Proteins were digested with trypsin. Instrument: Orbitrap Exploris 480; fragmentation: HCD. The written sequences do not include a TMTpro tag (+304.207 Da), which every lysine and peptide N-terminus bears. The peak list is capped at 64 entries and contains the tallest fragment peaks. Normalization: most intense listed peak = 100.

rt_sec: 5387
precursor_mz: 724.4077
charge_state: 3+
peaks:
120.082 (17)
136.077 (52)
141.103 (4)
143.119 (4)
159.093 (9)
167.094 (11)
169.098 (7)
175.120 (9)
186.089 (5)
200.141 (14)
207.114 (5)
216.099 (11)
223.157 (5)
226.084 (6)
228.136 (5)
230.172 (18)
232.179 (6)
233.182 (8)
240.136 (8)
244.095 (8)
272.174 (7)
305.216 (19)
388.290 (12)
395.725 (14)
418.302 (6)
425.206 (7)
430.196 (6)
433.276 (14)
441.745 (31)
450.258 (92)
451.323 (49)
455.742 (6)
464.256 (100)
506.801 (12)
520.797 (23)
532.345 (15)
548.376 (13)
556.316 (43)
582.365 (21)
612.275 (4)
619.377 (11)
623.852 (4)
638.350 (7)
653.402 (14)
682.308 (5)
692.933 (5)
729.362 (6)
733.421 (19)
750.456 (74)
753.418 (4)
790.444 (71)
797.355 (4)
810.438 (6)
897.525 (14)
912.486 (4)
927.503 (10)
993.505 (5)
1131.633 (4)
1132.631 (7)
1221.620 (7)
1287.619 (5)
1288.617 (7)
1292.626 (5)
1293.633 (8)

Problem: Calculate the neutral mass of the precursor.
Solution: 2170.201 Da, the result of (m/z minus 1.00728) times 3.

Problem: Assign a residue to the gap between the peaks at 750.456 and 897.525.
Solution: The peaks are 147.069 apart, matching phenylalanine (F) with residue mass 147.068.

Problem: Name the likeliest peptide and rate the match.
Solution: QVSNGHIAYFPAMK (very strong)

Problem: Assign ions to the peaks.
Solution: 451.323 y1; 582.365 y2; 653.402 y3; 750.456 y4; 897.525 y5; 1131.633 y7; 433.276 b1; 532.345 b2; 619.377 b3; 733.421 b4; 790.444 b5; 927.503 b6; 464.256 b6++; 520.797 b7++; 556.316 b8++; 455.742 b6-NH3++; 141.103 internal PA-CO; 169.098 internal PA; 120.082 immonium F; 136.077 immonium Y; 305.216 tag ion

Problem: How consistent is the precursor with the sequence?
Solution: Taking 724.4024 as the calculated m/z, the error equals +7.3 ppm.

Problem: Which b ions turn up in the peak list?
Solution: b1, b2, b3, b4, b5, b6, b7 and b8.